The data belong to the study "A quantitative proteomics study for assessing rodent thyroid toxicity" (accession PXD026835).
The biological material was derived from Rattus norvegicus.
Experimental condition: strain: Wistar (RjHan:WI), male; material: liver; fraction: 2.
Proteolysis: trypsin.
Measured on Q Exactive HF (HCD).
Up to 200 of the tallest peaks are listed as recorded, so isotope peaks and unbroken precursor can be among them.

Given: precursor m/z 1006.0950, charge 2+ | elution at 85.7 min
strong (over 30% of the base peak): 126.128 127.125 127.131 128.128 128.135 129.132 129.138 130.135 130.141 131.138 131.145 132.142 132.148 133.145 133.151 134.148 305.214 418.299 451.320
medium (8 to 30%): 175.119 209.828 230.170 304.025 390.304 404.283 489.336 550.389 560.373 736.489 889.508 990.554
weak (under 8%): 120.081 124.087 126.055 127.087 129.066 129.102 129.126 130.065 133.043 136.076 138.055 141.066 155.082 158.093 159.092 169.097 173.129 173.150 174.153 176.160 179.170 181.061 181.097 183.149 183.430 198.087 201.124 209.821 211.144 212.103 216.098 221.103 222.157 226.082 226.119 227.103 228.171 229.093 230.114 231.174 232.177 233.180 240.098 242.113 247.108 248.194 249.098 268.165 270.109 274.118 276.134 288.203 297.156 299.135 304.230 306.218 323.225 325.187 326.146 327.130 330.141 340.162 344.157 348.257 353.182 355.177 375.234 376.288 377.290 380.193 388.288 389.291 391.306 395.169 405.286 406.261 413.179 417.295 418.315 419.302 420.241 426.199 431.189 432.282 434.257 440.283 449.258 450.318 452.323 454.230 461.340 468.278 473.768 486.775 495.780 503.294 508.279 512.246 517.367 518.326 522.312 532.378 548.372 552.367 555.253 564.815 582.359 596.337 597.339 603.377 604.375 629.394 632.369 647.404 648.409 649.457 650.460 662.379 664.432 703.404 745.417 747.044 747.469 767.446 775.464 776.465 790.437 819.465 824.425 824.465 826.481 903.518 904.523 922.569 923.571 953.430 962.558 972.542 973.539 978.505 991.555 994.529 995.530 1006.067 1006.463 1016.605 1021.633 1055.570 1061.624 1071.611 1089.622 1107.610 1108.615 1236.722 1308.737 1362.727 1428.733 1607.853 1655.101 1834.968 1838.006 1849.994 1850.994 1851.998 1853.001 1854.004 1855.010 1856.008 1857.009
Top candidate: (tmtpro)-IAASQNTVWSVVK(tmtpro) - confident
Modifications: a TMTpro tag on the N-terminus and a TMTpro tag on K13 | Precursor mass error: -0.2 ppm | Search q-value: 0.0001 | Residues the ladder does not order: none
Peak labels: reporter at 126.128, reporter at 127.125, reporter at 127.131, reporter at 128.128, reporter at 128.135, reporter at 129.126, reporter at 129.132, reporter at 129.138, reporter at 130.135, reporter at 130.141, reporter at 131.138, reporter at 131.145, reporter at 132.142, reporter at 132.148, reporter at 133.145, reporter at 133.151, reporter at 134.148, imm. W at 159.092, int TV-CO at 173.129, int SQ-H2O at 198.087, int TV at 201.124, int AAS-H2O at 212.103, int SQ at 216.098, int AAS at 230.114, int WS at 274.118, whole tag at 305.214, whole tag isotope at 306.218, int QNT-H2O at 326.146, int SQN at 330.141, int QNT at 344.157, a1 at 390.304, a1 isotope at 391.306, b1 at 418.299, b1 isotope at 419.302, int SQNT at 431.189, y1 at 451.320, y1 isotope at 452.323, a2 at 461.340, b2 at 489.336, a3 at 532.378, y2 at 550.389, b3 at 560.373, b4-H2O at 629.394, b4 at 647.404, b4 isotope at 648.409, y3 at 649.457, y3 isotope at 650.460, y4 at 736.489, a5 at 747.469, b5 at 775.464, b5 isotope at 776.465, b6 at 889.508, y5 at 922.569, y5 isotope at 923.571, a7 at 962.558, b7-H2O at 972.542, b7-H2O isotope at 973.539, b7 at 990.554, b7 isotope at 991.555, y6 at 1021.633, a8 at 1061.624, b8-H2O at 1071.611, b8 at 1089.622, y8 at 1236.722, b10 at 1362.727